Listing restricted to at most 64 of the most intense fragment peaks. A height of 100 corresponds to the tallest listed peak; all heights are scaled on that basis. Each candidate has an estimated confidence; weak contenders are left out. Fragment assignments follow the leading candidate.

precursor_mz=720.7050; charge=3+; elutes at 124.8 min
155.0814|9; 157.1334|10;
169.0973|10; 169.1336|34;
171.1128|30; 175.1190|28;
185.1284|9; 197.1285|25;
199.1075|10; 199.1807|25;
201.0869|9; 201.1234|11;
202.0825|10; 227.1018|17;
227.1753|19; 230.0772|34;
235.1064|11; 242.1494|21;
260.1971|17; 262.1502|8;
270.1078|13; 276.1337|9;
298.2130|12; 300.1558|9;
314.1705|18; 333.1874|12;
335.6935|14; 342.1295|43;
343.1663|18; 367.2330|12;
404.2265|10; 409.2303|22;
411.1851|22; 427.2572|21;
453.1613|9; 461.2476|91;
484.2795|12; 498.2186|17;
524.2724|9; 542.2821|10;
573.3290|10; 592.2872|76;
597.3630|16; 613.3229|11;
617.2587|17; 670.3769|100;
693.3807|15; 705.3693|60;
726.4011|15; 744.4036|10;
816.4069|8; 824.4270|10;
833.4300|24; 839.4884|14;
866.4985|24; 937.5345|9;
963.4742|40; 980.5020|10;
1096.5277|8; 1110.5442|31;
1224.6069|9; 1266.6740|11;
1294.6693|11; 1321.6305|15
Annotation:
175.1190  y(1) +R
262.1502  y(2) +S
333.1874  y(3) +A
404.2265  y(4) +A
461.2476  y(5) +G
592.2872  y(6) +M
705.3693  y(7) +L
833.4300  y(8) +Q
980.5020  y(9) +F
1321.6305  y(12) +PED
227.1753  b(2) +II
298.2130  b(3) +A
427.2572  b(4) +E
597.3630  b(6) +LG
839.4884  b(8) +LE
816.4069  y(8)-NH3
963.4742  y(9)-NH3
199.1807  a(2)
300.1558  internal ELG
314.1705  internal IAE
342.1295  internal PED
617.2587  internal PEDFQ
Top hit: IIAELGLEPEDFQLMGAASR 0.99
Elemental formula: C95H154N24O31S
Theoretical neutral mass: 2159.0933 Da
Share of listed intensity explained: 45%
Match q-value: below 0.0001
Protein match: Surface antigen domain-containing protein (SPO0876a, V5UZ05)
Protein positions: 26-45
Organism: Ruegeria pomeroyi
Observed mass: 2159.093 Da
Residues the ladder does not order: L5-G6, L7-E8, P9-D11

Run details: The study covers Alteromonas macleodii and Ruegeria pomeroyi DSS-3. Enzyme used for proteolysis: trypsin. Measured on Orbitrap Fusion.